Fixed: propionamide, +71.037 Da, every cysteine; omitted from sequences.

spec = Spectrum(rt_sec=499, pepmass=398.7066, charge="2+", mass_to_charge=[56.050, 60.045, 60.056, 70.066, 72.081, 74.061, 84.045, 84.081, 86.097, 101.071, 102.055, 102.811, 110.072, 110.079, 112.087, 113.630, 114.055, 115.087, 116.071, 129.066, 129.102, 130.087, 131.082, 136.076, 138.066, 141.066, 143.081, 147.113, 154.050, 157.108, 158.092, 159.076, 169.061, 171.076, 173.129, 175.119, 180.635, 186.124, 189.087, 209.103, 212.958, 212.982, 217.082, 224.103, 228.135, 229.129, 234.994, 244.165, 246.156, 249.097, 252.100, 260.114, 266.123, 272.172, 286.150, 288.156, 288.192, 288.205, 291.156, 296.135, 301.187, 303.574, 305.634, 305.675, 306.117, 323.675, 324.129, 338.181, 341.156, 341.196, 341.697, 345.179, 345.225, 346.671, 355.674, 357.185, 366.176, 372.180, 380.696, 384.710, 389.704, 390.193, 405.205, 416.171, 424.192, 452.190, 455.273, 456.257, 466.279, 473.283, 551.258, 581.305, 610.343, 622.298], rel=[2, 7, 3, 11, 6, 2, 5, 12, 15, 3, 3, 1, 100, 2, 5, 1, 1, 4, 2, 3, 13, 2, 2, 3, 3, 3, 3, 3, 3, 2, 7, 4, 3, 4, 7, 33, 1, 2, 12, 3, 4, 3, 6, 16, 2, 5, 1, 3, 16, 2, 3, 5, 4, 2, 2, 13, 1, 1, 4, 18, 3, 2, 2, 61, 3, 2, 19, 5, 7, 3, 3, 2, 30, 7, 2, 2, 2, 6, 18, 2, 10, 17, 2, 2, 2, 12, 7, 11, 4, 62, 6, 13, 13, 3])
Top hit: [+27.9949]-SAHQVAR
Reliability: 0.85
PTMs: formylation on the N-terminus; Molecular formula: C32H53N13O11; Calculated mass: 795.3987 Da; Mass error: -0.1 ppm; Cleavages seen: 6 of 6; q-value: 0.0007; Stretches of unproven order: none
Fragment ions:
- imm S, 60.045
- imm V, 72.081
- imm Q-NH3, 84.045
- imm Q, 101.071
- imm H, 110.072
- imm R-NH3, 112.087
- y1-H2O+, 157.108
- y1-NH3+, 158.092
- a2+, 159.076
- b2-H2O+, 169.061
- y1+, 175.119
- AH internal, 209.103
- QV internal, 228.135
- y2-NH3+, 229.129
- y2+, 246.156
- HQ internal, 266.123
- a3+, 296.135
- y5++, 305.675
- b3-H2O+, 306.117
- b3+, 324.129
- y6++, 341.196
- y3+, 345.225
- precursor-H2O++, 389.704
- precursor-NH3++, 390.193
- a4+, 424.192
- b4+, 452.190
- y4-H2O+, 455.273
- y4-NH3+, 456.257
- y4+, 473.283
- b5+, 551.258
- y5+, 610.343
- b6+, 622.298

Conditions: Taxon: Bos taurus. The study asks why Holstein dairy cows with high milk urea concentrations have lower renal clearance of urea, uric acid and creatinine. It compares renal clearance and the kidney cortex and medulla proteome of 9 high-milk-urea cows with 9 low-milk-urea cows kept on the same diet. The digesting enzyme was trypsin. For these measurements the instrument was Q Exactive HF.